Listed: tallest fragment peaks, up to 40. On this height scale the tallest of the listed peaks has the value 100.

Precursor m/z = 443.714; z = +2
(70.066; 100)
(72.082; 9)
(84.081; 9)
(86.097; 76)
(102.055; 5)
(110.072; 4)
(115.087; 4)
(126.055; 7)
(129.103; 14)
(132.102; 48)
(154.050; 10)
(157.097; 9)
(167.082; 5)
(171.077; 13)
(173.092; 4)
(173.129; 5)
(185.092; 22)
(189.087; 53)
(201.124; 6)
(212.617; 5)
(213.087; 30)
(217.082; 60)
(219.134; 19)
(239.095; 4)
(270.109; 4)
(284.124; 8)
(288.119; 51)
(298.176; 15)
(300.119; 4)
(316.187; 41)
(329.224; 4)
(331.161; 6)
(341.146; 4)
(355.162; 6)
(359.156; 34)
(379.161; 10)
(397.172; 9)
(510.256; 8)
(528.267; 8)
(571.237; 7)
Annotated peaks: {"70.07": "imm(P)", "86.10": "imm(L/I)", "102.06": "imm(E)", "132.10": "y1", "157.10": "int PS-CO", "167.08": "int PS-H2O", "185.09": "int PS", "189.09": "a2", "201.12": "y2-H2O", "213.09": "int PD", "217.08": "b2", "219.13": "y2", "270.11": "b3-H2O", "284.12": "int APD", "288.12": "b3", "298.18": "y3-H2O", "300.12": "int DPS", "316.19": "y3", "331.16": "a4", "341.15": "b4-H2O", "355.16": "int AAPD", "359.16": "b4", "397.17": "int PDPS", "510.26": "y5-H2O", "528.27": "y5", "571.24": "b6"}
Sequence: SEAAPDPSL
ID confidence: 0.99
Runners-up: -
Explained intensity: 86% | Protein match: Pleckstrin homology domain-containing family G member 4B (PLEKHG4B, Q96PX9) | Location: 959-967 | Organism: Homo sapiens | Stretches of unproven order: S1-E2, P5-D6

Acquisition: Source species: Homo sapiens. Experimental condition: strain: HAP1; material: cultured cells; extract: HLA class I immunopeptides (W6/32 immunoprecipitation). Enzyme: none (no digestion step). Fragmentation: HCD; instrument: Q Exactive HF.